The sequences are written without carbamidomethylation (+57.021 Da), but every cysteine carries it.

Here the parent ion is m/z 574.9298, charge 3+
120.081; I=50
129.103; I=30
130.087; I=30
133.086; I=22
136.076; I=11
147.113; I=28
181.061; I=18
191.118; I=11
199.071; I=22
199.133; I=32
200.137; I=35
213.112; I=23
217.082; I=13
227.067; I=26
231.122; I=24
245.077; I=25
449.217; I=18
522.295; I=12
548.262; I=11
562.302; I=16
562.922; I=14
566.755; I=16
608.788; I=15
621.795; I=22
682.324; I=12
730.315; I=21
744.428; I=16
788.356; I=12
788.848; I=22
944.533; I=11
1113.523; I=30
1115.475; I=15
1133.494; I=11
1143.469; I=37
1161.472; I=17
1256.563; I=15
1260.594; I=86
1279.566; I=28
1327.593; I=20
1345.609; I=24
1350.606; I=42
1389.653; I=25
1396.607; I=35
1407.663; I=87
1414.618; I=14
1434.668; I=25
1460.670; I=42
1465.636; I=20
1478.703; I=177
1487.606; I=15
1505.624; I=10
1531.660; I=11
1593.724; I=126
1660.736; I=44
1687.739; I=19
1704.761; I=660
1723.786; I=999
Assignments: [(147.11, "y1"), (449.22, "y4"), (562.30, "y5"), (1113.52, "y10"), (1260.59, "y11"), (1407.66, "y12"), (1478.70, "y13"), (1593.72, "y14"), (245.08, "b2"), (1161.47, "b10"), (1345.61, "b12"), (1505.62, "b13"), (129.10, "y1-H2O"), (130.09, "y1-NH3"), (548.26, "y10-H2O++"), (621.80, "y11-H2O++"), (1389.65, "y12-H2O"), (788.36, "y14-H2O++"), (788.85, "y14-NH3++"), (227.07, "b2-H2O"), (1143.47, "b10-H2O"), (1327.59, "b12-H2O"), (1487.61, "b13-H2O"), (217.08, "a2"), (120.08, "imm(F)")]
Leading candidate: EDAFFLAVTELACAK and a calcium ion in place of two protons (+37.947 Da), position not fixed by the fragments (90%)

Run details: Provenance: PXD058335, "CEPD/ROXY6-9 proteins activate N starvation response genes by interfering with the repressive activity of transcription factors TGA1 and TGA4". This sample is of Arabidopsis thaliana origin. Experimental condition: strain: Col-0; material: root; treatment: biotin 150 µM, 1 h; extract: streptavidin pull-down of biotinylated proteins. The peptides result from digestion with trypsin. Acquisition was done on Q Exactive HF. Fragment m/z values are singly charged equivalents where a charge could be assigned, and as recorded otherwise.